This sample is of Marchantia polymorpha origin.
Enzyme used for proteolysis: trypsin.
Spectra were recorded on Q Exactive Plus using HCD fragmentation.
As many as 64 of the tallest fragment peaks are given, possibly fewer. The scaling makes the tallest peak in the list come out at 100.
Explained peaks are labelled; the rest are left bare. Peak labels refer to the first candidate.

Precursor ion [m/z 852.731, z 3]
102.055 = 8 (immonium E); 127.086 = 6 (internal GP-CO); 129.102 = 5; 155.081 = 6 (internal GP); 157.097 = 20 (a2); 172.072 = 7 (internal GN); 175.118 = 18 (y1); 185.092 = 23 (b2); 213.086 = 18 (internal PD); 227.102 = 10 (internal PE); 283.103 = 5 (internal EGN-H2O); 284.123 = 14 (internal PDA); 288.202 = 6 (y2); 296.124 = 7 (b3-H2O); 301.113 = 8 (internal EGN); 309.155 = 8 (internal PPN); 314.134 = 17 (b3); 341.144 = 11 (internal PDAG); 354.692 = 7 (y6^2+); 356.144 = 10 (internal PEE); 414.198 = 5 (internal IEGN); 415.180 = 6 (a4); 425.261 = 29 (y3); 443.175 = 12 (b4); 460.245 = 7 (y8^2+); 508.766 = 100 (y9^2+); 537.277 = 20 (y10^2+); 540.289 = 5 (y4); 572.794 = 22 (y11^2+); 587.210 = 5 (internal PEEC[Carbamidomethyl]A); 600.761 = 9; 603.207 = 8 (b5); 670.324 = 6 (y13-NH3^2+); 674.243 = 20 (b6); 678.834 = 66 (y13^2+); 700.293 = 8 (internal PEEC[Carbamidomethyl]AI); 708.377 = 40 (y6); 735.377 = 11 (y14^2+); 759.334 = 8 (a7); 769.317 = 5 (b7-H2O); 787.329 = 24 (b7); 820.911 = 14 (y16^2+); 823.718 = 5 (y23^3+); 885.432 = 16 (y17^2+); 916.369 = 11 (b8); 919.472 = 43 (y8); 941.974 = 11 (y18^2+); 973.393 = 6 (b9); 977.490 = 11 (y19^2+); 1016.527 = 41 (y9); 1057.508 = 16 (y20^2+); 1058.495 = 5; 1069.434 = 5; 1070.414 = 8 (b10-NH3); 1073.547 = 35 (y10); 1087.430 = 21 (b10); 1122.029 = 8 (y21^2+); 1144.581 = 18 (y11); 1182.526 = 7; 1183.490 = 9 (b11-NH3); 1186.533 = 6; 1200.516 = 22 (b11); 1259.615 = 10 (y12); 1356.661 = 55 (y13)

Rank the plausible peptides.
SPEEC[Carbamidomethyl]AIEGNLPDAGPPNPADHLR
Conf.: firm, 98%